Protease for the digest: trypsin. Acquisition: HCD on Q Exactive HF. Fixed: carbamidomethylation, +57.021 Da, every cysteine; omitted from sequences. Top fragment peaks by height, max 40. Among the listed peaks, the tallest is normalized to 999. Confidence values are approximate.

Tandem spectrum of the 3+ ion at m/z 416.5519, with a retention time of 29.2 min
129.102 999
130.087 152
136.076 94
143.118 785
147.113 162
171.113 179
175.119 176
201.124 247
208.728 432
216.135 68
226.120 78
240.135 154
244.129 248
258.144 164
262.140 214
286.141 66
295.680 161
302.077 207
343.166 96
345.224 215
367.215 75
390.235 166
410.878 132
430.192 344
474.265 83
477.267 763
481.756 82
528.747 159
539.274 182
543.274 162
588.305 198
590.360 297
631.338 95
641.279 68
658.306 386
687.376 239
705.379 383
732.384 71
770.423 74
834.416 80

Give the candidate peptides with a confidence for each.
KEN(+0.98)GIDLSKDK
ID confidence: 0.95

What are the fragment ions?
129.102: y1-18, 130.087: y1-17, 143.118: internal-GI-28, 147.113: y1, 171.113: internal-GI, 201.124: internal-LS, 216.135: internal-SK, 240.135: b2-18, 244.129: y2-18, 258.144: b2, 262.140: y2, 286.141: internal-N(+0.98)GI, 295.680: y5^2, 390.235: y3, 410.878: precursor-17^3, 430.192: b4, 477.267: y4, 543.274: b5, 641.279: b6-17, 658.306: b6, 687.376: y6-18, 705.379: y6

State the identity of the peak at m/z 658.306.
m/z 658.306 corresponds to b6, i.e. the first 6 residues (KENGID), charge 1+.

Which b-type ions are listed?
b2, b4, b5 and b6.